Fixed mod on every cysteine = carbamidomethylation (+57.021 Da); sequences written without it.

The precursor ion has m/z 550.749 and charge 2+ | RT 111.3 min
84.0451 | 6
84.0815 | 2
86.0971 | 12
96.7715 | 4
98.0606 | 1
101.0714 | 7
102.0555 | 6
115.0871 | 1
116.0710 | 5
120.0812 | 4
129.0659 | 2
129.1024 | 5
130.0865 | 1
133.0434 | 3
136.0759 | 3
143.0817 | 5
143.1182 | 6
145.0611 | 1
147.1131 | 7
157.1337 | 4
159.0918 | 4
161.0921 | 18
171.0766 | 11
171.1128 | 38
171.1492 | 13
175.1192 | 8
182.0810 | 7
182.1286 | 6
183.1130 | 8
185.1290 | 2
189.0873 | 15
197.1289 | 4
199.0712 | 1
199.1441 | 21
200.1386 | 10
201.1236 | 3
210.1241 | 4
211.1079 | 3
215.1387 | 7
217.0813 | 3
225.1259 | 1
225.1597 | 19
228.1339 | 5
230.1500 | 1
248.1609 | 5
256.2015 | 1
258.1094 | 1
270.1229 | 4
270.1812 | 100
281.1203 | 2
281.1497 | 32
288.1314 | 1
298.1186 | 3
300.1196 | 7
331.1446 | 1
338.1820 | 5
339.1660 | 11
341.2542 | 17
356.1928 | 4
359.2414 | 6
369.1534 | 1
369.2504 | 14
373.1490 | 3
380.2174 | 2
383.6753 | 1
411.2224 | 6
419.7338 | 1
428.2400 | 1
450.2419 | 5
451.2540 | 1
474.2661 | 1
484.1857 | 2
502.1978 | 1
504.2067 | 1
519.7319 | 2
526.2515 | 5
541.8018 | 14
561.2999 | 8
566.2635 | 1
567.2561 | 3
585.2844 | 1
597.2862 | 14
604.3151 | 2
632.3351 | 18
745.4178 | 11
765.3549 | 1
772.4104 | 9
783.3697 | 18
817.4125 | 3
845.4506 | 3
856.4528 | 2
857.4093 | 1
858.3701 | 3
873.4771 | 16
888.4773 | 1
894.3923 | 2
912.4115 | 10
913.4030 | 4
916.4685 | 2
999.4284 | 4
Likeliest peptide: TSEWADYTK 99%
Formula: C49H69N11O18 | Calculated mass: 1099.4822 Da | Cleavages seen: 7 of 8 | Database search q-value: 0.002 | Observed mass: 1099.483 Da | Specificity: one end was not made by the enzyme | Order taken from the database: T1-S2
Matched peaks: 84.0451 immonium E-H2O | 84.0815 immonium K-NH3 | 102.0555 immonium E | 129.1024 y1-H2O | 130.0865 y1-NH3 | 136.0759 immonium Y | 147.1131 y1 | 159.0918 immonium W | 161.0921 a2 | 171.0766 b2-H2O | 189.0873 b2 | 230.1500 y2-H2O | 248.1609 y2 | 300.1196 b3-H2O | 383.6753 y6-NH3²⁺ | 411.2224 y3 | 504.2067 b4 | 526.2515 y4 | 597.2862 y5 | 765.3549 y6-H2O | 783.3697 y6 | 894.3923 y7-H2O | 912.4115 y7

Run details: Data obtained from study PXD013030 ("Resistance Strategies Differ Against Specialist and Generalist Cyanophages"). Sample details: organism: Synechococcus; treatment: cyanophage infection. Digest: trypsin. Fragmentation was carried out by HCD, with Q Exactive as the instrument.